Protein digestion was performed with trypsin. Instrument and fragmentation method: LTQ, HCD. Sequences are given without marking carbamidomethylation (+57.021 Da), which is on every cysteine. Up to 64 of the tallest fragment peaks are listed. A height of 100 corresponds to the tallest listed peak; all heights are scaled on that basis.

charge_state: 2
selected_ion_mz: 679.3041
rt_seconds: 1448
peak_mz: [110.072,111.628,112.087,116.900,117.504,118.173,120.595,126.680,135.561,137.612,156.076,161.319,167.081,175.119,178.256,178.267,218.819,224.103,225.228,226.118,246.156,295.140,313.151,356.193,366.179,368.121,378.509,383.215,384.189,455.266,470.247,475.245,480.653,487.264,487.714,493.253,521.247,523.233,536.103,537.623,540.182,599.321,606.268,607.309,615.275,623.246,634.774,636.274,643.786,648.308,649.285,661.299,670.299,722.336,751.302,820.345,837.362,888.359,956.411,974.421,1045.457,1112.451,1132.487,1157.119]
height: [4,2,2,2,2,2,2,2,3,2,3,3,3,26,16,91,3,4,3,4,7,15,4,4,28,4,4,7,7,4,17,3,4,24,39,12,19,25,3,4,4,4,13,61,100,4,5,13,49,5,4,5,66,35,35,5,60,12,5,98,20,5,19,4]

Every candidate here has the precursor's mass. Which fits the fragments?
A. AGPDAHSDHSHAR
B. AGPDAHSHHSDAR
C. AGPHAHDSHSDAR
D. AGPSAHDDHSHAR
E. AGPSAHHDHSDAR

AGPSAHDDHSHAR, labeled D. The number of matched b and y ions is 14 for A, 9 for B, 7 for C, 22 for D and 15 for E.

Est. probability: 0.99
Peak labels:
615.275,y(11)++
974.421,y(8)
670.299,prec-H2O++
607.309,y(5)
837.362,y(7)
643.786,y(12)++
487.714,y(8)++
751.302,b(8)
722.336,y(6)
366.179,b(5)-H2O
175.119,y(1)
523.233,y(9)++
1045.457,y(9)
1132.487,y(10)
521.247,b(6)
470.247,y(4)
295.140,b(4)-H2O
636.274,b(7)
606.268,y(11)-H2O++
493.253,a(6)
888.359,b(9)
384.189,b(5)
246.156,y(2)
383.215,y(3)
956.411,y(8)-H2O
634.774,y(12)-H2O++
1112.451,b(11)
368.121,internal HDD
623.246,internal PSAHDD
226.118,b(3)
110.072,immonium H
313.151,b(4)
356.193,a(5)
112.087,immonium R-NH3